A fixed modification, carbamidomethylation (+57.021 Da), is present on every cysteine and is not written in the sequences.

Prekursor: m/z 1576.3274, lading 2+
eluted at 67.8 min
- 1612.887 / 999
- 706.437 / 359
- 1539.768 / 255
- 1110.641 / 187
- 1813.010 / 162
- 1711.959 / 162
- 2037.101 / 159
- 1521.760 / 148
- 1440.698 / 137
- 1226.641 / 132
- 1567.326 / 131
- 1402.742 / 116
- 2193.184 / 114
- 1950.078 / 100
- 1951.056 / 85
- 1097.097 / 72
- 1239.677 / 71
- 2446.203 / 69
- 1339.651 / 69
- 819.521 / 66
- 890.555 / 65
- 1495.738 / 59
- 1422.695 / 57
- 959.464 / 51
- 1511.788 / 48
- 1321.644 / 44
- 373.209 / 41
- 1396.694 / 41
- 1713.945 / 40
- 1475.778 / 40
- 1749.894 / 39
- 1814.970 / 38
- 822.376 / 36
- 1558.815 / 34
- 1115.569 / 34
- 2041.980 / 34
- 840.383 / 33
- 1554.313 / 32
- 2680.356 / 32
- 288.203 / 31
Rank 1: TTGIVLDSGDGVSHTVPIYEGYALPHAILR [99%]
Monoisotopic mass: 3150.6350 Da; Precursor error: +1.7 ppm; Bonds covered: 16 of 29; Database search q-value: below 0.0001; Residues the ladder does not order: T1-I4, V5-D7, S8-D10, G11-V12, P17-I18, G21-Y22, P25-H26, A27-I28, L29-R30
Peak assignments: {"y2": 288.203, "y6": 706.437, "y7": 819.521, "y8": 890.555, "y10": 1110.641, "y11": 1239.677, "y12": 1402.742, "y14": 1612.887, "y15": 1711.959, "y16": 1813.010, "y17": 1950.078, "y18": 2037.101, "y20": 2193.184, "y20²⁺": 1097.097, "y23²⁺": 1226.641, "b4": 373.209, "b10": 959.464, "b12": 1115.569, "b14": 1339.651, "b15": 1440.698, "b16": 1539.768, "b18": 1749.894, "b20": 2041.980, "b24": 2446.203, "b26": 2680.356, "b14-H2O": 1321.644, "b15-H2O": 1422.695, "b16-H2O": 1521.760, "prec-H2O²⁺": 1567.326}

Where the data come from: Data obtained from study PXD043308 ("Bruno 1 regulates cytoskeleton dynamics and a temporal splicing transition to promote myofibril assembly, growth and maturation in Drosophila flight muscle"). Taxon: Drosophila melanogaster. Experimental condition: material: flight muscle. Peptides were generated by digestion with trypsin. How were the spectra acquired? On Q Exactive HF, using HCD.